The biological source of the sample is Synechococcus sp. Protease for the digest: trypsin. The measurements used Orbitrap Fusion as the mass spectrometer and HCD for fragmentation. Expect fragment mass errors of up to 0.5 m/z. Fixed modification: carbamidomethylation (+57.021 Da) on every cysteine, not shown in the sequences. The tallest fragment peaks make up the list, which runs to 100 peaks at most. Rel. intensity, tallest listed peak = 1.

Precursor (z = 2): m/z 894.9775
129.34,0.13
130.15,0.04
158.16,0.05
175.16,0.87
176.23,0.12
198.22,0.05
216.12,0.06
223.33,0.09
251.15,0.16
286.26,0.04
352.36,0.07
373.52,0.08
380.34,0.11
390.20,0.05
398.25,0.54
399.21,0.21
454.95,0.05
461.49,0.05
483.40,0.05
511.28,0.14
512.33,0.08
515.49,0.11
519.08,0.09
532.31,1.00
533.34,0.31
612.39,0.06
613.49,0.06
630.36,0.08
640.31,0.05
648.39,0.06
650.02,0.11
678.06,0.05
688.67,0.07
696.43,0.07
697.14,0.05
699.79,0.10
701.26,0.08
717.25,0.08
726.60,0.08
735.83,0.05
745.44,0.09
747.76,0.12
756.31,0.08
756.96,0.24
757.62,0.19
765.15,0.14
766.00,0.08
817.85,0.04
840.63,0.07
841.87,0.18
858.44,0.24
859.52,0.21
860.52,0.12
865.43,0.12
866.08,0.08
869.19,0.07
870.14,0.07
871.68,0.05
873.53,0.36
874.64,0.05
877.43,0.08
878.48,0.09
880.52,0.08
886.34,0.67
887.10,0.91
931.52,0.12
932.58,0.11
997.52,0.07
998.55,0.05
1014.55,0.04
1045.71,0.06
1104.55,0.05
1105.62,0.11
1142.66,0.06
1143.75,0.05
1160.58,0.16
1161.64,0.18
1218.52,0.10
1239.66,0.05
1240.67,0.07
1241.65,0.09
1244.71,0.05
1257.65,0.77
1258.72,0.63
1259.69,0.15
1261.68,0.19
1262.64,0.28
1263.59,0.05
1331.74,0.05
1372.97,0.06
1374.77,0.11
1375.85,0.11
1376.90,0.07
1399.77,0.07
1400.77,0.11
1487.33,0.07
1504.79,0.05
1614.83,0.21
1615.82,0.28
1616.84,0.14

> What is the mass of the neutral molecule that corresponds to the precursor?
1787.940 Da, obtained as 2 × (m/z − 1.00728).

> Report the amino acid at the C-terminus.
R, arginine.

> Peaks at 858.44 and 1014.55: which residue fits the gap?
Observed difference: 156.11. Matching residue: arginine (R). Residue mass: 156.10.

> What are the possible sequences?
FIHLTYRPNDAASKR 99%

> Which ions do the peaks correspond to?
158.16 y1-17 | 175.16 y1 | 286.26 y2-17 | 380.34 b3-18 | 390.20 y3 | 398.25 b3 | 399.21 b3+i | 483.40 a4 | 511.28 b4 | 532.31 y5 | 533.34 y5+i | 612.39 b5 | 630.36 y6-17 | 696.43 y12^2 | 765.15 y13^2 | 858.44 y8 | 886.34 parent-18^2 | 931.52 b7 | 997.52 y9-17 | 998.55 y9-17+i | 1014.55 y9 | 1142.66 b9 | 1143.75 b9+i | 1160.58 y10-17 | 1239.66 b10-18 | 1240.67 b10-17 | 1257.65 b10 | 1258.72 b10+i | 1261.68 y11-17 | 1374.77 y12-17 | 1375.85 y12-17+i | 1399.77 b12 | 1614.83 b14

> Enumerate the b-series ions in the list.
b3, b4, b5, b7, b9, b10, b12 and b14.

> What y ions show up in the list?
y1, y3, y5, y8, y9, y12 and y13.

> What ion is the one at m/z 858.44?
Assignment for m/z 858.44: y8, i.e. the last 8 residues (PNDAASKR), charge 1+.